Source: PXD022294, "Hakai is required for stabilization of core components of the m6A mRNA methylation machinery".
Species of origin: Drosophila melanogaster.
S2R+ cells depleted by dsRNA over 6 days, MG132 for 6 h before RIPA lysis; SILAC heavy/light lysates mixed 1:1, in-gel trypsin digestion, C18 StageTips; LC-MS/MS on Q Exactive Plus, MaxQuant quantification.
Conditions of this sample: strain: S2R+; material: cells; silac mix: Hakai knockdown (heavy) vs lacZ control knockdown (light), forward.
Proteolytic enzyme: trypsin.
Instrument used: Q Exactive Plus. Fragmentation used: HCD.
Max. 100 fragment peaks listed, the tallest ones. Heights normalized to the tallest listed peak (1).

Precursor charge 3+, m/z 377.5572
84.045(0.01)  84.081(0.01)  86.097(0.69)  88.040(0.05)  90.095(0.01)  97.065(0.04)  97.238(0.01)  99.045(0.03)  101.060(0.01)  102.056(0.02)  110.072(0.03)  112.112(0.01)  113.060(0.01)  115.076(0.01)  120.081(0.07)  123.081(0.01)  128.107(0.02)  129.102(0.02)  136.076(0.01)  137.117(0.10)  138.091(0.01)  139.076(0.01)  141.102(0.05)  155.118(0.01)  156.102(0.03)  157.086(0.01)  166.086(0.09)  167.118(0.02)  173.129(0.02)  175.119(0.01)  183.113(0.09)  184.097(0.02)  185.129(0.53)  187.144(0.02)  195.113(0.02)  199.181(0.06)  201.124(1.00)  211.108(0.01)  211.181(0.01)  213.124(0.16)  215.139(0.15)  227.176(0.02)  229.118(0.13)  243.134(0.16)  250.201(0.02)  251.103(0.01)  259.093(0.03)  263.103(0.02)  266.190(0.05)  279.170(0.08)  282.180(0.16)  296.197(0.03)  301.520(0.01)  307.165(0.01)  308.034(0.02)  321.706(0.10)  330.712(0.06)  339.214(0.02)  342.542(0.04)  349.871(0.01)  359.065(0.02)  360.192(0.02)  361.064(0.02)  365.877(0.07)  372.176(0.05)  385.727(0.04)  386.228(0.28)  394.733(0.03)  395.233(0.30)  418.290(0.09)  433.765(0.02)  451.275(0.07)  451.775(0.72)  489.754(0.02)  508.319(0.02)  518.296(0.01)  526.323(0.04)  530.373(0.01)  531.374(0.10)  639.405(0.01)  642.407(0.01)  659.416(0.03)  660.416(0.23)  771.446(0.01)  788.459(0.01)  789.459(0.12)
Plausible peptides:
1. DLIEELK[+8.0142]PR[+10.0083] (99%)
PTMs: a heavy SILAC label on K7 and a heavy SILAC label on R9; Calculated mass: 1129.6462 Da; Precursor error: +3.2 ppm; Matched intensity: 76%; Bonds covered: 8 of 8; Protein match: Something about silencing protein 10 (Sas10, Q9I7W5); Protein positions: 266-274; Measured neutral mass: 1129.650 Da
Matched peaks:
84.045  imm(E-H2O)
86.097  imm(L/I)
88.040  a1
102.056  imm(E)
167.118  y1-H2O
185.129  y1
199.181  int LI-CO
201.124  a2
211.108  b2-H2O
215.139  int IE-CO
227.176  int LI
229.118  b2
243.134  int IE
250.201  int LK[+8.0142]
259.093  int EE
266.190  y4++
282.180  y2
301.520  y7+++
321.706  y5-H2O++
330.712  y5++
339.214  y8+++
372.176  int IEE
386.228  y6-H2O++
395.233  y6++
418.290  y3
451.775  y7++
508.319  y8++
531.374  y4
642.407  y5-H2O
660.416  y5
771.446  y6-H2O
789.459  y6